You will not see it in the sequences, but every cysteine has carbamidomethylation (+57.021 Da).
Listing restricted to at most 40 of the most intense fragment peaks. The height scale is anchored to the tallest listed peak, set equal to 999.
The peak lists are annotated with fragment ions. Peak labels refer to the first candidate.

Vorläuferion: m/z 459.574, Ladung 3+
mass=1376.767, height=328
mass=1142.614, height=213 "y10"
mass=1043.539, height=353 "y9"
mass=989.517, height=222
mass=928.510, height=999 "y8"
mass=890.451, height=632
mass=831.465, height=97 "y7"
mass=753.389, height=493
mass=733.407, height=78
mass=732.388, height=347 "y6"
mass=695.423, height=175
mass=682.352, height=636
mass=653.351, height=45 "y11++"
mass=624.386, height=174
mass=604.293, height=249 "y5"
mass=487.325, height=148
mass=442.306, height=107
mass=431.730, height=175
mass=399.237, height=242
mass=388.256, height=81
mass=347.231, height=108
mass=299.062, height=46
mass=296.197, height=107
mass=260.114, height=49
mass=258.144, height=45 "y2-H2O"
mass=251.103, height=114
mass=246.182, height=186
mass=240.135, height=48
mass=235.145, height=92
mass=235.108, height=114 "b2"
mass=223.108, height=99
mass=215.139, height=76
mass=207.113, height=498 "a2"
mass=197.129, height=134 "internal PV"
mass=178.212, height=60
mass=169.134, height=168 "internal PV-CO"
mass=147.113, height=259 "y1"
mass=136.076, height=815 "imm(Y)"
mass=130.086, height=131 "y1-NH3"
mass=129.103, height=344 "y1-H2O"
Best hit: AYVDPVKAEQEK
Reliability: near certain
Could also be: n/a
PTMs: none
Molecular formula: C61H97N15O21
Matched intensity: 52%
Backbone bonds with an ion: 8 of 11
From protein: Stress-induced-phosphoprotein 1 (LOC113497453, A0A7E5VWU5)
Position in protein: 355-366
Observed mass: 1375.700 Da

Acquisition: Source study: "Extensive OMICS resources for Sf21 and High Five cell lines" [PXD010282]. Species listed for the study: Spodoptera frugiperda and Trichoplusia ni. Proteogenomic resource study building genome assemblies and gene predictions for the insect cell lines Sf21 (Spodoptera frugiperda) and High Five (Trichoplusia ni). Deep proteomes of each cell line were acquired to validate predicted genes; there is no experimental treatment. Recorded for this sample: strain: High Five; material: cells; extract: tryptic peptides, high pH reversed-phase prefractionated; method: MaxQuant Andromeda peak list, HCD FTMS. The proteins had been digested by trypsin. The peak lists were processed by MaxQuant, which moves fragments of known charge to their 1+ m/z.